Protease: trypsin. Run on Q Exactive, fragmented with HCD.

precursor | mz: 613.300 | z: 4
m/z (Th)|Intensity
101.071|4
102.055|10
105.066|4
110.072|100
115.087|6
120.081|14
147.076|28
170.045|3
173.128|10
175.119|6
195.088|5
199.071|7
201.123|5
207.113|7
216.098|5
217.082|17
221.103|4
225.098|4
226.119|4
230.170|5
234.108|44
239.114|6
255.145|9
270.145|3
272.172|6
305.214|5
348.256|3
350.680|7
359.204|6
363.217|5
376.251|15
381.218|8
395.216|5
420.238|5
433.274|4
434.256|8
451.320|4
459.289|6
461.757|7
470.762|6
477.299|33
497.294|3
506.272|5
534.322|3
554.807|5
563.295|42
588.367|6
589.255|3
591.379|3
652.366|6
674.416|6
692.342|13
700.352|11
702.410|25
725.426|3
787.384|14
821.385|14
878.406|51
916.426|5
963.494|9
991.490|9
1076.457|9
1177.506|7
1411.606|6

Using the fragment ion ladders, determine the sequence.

From precursor m/z 613.300 and charge 4+, the neutral mass comes to 2449.171 Da.

y series, reading in from the C-terminus, initial value water plus a proton (19.018):
y1 175.119: +156.101 = R
y2 272.172: +97.053 = P
y3 359.204: +87.032 = S
y4 506.272: +147.068 = F
y5 563.295: +57.023 = G
y6 700.352: +137.057 = H
y7 787.384: +87.032 = S
y8 916.426: +129.042 = E
y9 1076.457: +160.031 = C(+57.02)
y10 1177.506: +101.049 = T
y12 1411.606: +234.100 = maybe A + Y, or F + S, or H + P; order not shown
From the final y ion to the full peptide (MH+): 1038.57 = a gap, left open

b ions in order from the N-terminus, measured from a proton (1.007):
b1 376.251: +375.244 = A with the terminal +304.21
b2 477.299: +101.048 = T
b4 702.410: +225.111 = maybe P + Q; order not shown

b 702.410 plus y 1411.606 differs from the neutral mass plus two protons by 337.17 = a gap, left open

Together the steps give [+304.2071]-AT[225.111][337.17][234.100]TC[+57.0215]ESHGFSPR, with each open stretch written as its mass.

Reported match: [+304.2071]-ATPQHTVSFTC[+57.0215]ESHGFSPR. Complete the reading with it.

PQ weighs 225.111, for the gap of 225.111.
HTV weighs 337.175, for the gap of 337.17.
SF weighs 234.100, for the gap of 234.100.
Peptide mass: 2449.177 Da (calculated).

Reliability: firm, 99%
Interpreted peaks: 101.07: imm. Q; 102.06: imm. E; 110.07: imm. H; 120.08: imm. F; 173.13: int. TV-CO; 175.12: y(1); 195.09: int. HG; 199.07: int. ES-H2O; 201.12: int. TV; 217.08: int. ES; 221.10: int. HT-H2O; 225.10: int. SH; 226.12: int. PQ; 239.11: int. HT; 255.15: y(2)-NH3; 272.17: y(2); 305.21: tag ion; 348.26: a(1); 350.68: y(6)^2; 359.20: y(3); 376.25: b(1); 420.24: b(5)^2; 459.29: b(2)-H2O; 461.76: b(6)-H2O^2; 470.76: b(6)^2; 477.30: b(2); 506.27: y(4); 554.81: b(8)-H2O^2; 563.30: y(5); 589.26: y(10)^2; 674.42: a(4); 700.35: y(6); 702.41: b(4); 787.38: y(7); 916.43: y(8); 1076.46: y(9); 1177.51: y(10); 1411.61: y(12)